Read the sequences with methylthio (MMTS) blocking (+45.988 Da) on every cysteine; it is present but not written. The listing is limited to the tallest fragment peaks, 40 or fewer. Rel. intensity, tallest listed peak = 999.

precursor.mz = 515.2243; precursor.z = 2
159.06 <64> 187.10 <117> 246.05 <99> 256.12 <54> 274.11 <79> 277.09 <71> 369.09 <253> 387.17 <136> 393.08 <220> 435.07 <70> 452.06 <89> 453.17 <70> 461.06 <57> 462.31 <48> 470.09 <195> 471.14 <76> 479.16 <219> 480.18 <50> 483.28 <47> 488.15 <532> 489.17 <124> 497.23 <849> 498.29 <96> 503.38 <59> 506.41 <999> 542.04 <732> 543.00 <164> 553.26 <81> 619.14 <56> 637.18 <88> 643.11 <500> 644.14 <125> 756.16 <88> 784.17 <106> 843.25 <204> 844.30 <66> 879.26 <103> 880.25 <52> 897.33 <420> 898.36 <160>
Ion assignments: 393.08: y3 +M[Oxidation]IN; 542.04: y4 +C; 643.11: y5 +T; 756.16: y6 +L; 843.25: y7 +S; 187.10: b2 +SV; 274.11: b3 +S; 387.17: b4 +L; 488.15: b5 +T; 637.18: b6 +C; 784.17: b7 +M[Oxidation]; 897.33: b8 +I; 256.12: b3-H2O; 369.09: b4-H2O; 470.09: b5-H2O; 619.14: b6-H2O; 879.26: b8-H2O; 159.06: a2; 246.05: y2 or a3; 506.41: precursor-H2O++; 471.14: b5-H2O isotope; 489.17: b5 isotope; 543.00: y4 isotope; 644.14: y5 isotope; 844.30: y7 isotope; 880.25: b8-H2O isotope; 898.36: b8 isotope
Peptide: SVSLTCM[Oxidation]IN 99%
Monoisotopic mass: 1028.4341 Da
Mass error: -0.0 ppm
Cleavages seen: 7 of 8
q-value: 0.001
Peptide ends: one end was not made by the enzyme
Residues the ladder does not order: S1-V2

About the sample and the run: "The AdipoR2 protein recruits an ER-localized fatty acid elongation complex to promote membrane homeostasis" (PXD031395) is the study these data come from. The study covers Caenorhabditis elegans and Homo sapiens. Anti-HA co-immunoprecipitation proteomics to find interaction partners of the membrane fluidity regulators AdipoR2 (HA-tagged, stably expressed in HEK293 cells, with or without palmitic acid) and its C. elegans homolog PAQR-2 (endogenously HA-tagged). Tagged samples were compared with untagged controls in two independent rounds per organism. Sample details: material: whole worms; genotype: HA::PAQR-2 (endogenous tag); extract: anti-HA immunoprecipitate; method: Orbitrap Fusion, CID ion trap. Peptides were generated by digestion with trypsin. The method of fragmentation was CID. The fragment scans are low resolution (about ±0.5 m/z).